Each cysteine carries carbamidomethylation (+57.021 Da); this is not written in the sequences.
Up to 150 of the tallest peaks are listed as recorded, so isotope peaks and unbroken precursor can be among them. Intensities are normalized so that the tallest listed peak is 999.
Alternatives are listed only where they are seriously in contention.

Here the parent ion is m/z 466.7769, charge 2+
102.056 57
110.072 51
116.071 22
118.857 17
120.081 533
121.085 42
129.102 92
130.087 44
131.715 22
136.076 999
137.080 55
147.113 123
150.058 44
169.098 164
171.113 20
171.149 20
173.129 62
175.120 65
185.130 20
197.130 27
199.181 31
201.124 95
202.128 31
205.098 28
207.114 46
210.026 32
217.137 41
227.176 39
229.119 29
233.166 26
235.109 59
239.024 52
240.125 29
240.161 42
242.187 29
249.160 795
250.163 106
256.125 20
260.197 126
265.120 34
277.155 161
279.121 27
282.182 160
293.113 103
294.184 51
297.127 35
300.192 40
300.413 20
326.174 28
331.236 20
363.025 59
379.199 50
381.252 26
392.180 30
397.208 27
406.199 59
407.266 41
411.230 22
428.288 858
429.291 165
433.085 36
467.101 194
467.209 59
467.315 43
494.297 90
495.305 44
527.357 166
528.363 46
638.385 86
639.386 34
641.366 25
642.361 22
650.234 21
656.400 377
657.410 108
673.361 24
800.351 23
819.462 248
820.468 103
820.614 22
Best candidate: LYEVPALK
Confidence: very strong
Modifications: none
Formula: C45H73N9O12
Monoisotopic mass: 931.5379 Da
Mass error: +1.5 ppm
Intensity explained: 70%
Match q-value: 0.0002
Neutral mass: 931.539 Da
Stretches of unproven order: none
Annotated peaks:
102.056 imm(E)
129.102 y1-H2O
130.087 y1-NH3
136.076 imm(Y)
137.080 imm(Y)+i
147.113 y1
169.098 internal-PA
185.130 internal-AL
197.130 internal-VP
201.124 internal-EV-CO
202.128 internal-EV-CO+i
229.119 internal-EV
242.187 y2-H2O
249.160 a2
250.163 a2+i
260.197 y2
265.120 internal-YE-CO
277.155 b2
282.182 internal-PAL
293.113 internal-YE
326.174 internal-EVP
331.236 y3
381.252 internal-VPAL
392.180 internal-YEV
397.208 internal-EVPA
406.199 b3
428.288 y4
429.291 y4+i
527.357 y5
528.363 y5+i
638.385 y6-H2O
639.386 y6-H2O+i
656.400 y6
673.361 b6
819.462 y7
820.468 y7+i

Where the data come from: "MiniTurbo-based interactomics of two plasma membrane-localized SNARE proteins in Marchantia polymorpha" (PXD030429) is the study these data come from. Species sampled: Marchantia polymorpha. Protease for the digest: trypsin. The instrument in this experiment was Q Exactive; ions were fragmented by HCD.